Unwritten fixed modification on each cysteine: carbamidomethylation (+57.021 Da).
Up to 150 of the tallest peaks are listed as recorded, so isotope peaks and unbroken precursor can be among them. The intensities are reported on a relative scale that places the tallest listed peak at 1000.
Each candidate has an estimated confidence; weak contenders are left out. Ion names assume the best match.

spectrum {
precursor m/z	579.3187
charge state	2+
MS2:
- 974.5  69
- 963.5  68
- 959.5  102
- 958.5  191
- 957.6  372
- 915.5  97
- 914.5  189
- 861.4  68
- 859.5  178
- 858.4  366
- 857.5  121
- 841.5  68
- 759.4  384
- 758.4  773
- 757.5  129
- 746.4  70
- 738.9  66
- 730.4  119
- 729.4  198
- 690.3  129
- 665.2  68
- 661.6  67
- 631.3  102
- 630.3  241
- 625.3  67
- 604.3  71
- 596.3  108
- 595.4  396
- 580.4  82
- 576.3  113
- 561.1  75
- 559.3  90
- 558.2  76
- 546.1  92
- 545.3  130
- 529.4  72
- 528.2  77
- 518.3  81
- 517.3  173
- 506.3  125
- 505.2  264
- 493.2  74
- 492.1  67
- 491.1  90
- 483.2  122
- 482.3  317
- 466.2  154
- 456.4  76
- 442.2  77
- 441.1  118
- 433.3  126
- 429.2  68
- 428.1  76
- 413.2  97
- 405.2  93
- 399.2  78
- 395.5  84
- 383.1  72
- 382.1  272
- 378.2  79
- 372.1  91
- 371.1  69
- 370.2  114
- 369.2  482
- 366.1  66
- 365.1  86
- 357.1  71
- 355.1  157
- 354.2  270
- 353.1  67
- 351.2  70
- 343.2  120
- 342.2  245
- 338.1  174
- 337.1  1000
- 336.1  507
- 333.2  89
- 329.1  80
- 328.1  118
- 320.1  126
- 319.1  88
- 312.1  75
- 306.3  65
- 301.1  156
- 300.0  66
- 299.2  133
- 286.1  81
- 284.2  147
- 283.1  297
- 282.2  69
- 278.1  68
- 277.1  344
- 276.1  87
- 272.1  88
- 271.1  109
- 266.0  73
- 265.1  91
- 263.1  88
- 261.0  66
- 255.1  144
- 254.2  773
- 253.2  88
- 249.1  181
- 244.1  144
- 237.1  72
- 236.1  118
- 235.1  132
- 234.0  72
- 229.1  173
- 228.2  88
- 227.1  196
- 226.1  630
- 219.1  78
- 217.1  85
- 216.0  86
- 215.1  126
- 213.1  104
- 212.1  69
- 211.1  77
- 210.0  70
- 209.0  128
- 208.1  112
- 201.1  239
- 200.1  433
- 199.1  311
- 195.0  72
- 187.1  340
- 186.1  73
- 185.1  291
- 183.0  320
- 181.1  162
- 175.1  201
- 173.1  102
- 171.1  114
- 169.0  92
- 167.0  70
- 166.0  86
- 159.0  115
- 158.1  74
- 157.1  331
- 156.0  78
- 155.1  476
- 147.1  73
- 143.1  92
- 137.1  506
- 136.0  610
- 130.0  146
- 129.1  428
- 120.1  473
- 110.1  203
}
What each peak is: 155.1 [y1 +K[+8.0142]], 254.2 [y2 +V], 369.2 [y3 +D], 482.3 [y4 +I], 595.4 [y5 +L], 758.4 [y6 +Y], 857.5 [y7 +V], 914.5 [y8 +G], 244.1 [b2 +EN], 301.1 [b3 +G], 351.2 [y3-H2O], 226.1 [b2-H2O], 283.1 [b3-H2O], 382.1 [b4-H2O], 545.3 [b5-H2O], 136.0 [immonium Y], 370.2 [y3 isotope], 483.2 [y4 isotope], 596.3 [y5 isotope], 759.4 [y6 isotope], 915.5 [y8 isotope]
Peptide: ENGVYLIDVK[+8.0142]
Assignment confidence: 0.99
Elemental formula: C46[13C]6H84N10[15N]2O17; Calculated mass: 1156.6219 Da; Precursor mass error: +0.8 ppm; Bonds covered: 8 of 9; Source protein: Filamin-A (FLNA, P21333); Residues: 2396-2405

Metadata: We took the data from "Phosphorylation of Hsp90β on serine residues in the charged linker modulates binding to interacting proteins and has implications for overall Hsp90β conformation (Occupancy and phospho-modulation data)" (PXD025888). The sample originates from Homo sapiens. Source instrument: Orbitrap Fusion. Expect fragment mass errors of up to 0.5 m/z.